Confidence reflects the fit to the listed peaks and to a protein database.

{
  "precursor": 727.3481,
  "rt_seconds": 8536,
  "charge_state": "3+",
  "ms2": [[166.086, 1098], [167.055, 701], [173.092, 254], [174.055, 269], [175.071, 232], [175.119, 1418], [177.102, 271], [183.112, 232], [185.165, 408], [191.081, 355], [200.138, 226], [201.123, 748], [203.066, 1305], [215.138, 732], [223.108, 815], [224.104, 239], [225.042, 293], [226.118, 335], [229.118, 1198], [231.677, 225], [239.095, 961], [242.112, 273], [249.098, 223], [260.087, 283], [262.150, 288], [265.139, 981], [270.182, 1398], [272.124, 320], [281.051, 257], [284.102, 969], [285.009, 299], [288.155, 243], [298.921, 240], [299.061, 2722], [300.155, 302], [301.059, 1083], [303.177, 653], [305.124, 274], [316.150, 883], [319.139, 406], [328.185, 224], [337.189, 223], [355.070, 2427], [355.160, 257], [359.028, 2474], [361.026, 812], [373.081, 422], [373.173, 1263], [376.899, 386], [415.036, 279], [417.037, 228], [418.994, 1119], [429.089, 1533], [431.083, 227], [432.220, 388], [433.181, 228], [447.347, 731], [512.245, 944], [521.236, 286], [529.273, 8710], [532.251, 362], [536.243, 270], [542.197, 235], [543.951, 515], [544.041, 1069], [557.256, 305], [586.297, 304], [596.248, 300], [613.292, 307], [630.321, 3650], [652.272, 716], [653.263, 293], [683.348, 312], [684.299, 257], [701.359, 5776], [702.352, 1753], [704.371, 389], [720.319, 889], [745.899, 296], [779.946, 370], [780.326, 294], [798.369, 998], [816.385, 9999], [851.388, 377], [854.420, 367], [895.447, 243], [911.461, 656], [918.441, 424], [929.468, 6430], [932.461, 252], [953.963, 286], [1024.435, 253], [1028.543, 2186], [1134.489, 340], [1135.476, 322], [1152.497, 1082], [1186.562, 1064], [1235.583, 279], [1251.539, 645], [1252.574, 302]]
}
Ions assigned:
m/z 175.12: y1 +R
m/z 432.22: y3 +QE
m/z 529.27: y4 +P
m/z 265.14: y4(2+)
m/z 630.32: y5 +T
m/z 701.36: y6 +A
m/z 816.39: y7 +D
m/z 929.47: y8 +L
m/z 1028.54: y9 +V
m/z 702.35: y12(2+) +GW(kyn)Q
m/z 203.07: b2 +SD
m/z 316.15: b3 +L
m/z 373.17: b4 +G
m/z 557.26: b6 +PS
m/z 720.32: b7 +Y
m/z 1024.44: b10 +GGW(kyn)
m/z 1152.50: b11 +Q
m/z 512.25: y4-NH3
m/z 613.29: y5-NH3
m/z 683.35: y6-H2O
m/z 798.37: y7-H2O
m/z 911.46: y8-H2O
m/z 355.16: b4-H2O
m/z 1134.49: b11-H2O
m/z 1135.48: b11-NH3
m/z 175.07: a2
m/z 288.16: a3
m/z 173.09: int. AT
m/z 201.12: int. DL-CO
m/z 224.10: int. GPS-H2O
m/z 226.12: int. PQ
m/z 229.12: int. DL
m/z 242.11: int. GPS
m/z 300.16: int. LDA
m/z 305.12: int. GGW(kyn)
m/z 319.14: int. W(kyn)Q
m/z 328.19: int. VLD
m/z 433.18: int. GGW(kyn)Q
m/z 652.27: int. PSYGGW(kyn)
Candidates: {"SDLGPSYGGW(kyn)QVLDATPQER": "high, 85%"}
Modified residues: oxidation to kynurenine on W10 | Theoretical neutral mass: 2179.0182 Da | Precursor mass error: +2.0 ppm | Matched intensity: 62% | Stretches of unproven order: S1-D2, P5-S6, G9-W10, Q18-E19

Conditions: The proteins had been digested by trypsin. The peptide ions were fragmented by HCD; the mass spectrometer was Q Exactive.